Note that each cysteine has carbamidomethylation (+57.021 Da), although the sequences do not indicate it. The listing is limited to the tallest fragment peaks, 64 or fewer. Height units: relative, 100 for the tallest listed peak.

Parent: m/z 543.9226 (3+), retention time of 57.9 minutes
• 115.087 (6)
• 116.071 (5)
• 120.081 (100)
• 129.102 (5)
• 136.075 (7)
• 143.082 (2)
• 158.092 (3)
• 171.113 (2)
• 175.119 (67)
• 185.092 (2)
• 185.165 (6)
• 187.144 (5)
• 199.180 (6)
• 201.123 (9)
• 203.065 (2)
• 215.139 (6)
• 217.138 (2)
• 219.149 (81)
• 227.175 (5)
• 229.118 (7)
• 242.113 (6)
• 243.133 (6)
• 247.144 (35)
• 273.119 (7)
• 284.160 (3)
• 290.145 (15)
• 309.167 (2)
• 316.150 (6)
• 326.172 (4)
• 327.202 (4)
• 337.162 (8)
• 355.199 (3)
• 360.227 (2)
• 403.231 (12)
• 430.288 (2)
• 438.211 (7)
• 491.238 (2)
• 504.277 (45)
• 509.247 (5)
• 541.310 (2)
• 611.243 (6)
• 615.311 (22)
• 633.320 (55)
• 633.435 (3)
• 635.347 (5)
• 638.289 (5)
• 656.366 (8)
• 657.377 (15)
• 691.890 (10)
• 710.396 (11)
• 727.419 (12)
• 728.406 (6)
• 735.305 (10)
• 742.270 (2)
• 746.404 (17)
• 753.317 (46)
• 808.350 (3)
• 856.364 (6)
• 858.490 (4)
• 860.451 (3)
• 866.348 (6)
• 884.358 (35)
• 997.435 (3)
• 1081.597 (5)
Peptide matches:
- AAGHTAEDMLETLDR (secure)
Matched intensity: 52%
Observed mass: 1628.746 Da
Matched peaks:
a2	115.09
b2	143.08
y1-NH3	158.09
y1	175.12
int TL-CO	187.14
int LD-CO	201.12
int TL	215.14
int LD	229.12
int LE	243.13
y2-NH3	273.12
y2	290.15
a4	309.17
b4	337.16
y3	403.23
b5	438.21
b6-H2O	491.24
y4	504.28
b6	509.25
y5-H2O	615.31
y5	633.32
b7	638.29
b8-H2O	735.31
y6	746.40
b8	753.32
a9	856.36
b9-H2O	866.35
b9	884.36
b10	997.44

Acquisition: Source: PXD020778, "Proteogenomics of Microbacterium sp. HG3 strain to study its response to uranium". The biological material was derived from Microbacterium sp. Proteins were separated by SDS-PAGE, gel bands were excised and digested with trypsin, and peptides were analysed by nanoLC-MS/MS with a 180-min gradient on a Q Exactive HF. Proteins were digested with trypsin. The mass spectrometer used for acquisition was Q Exactive HF.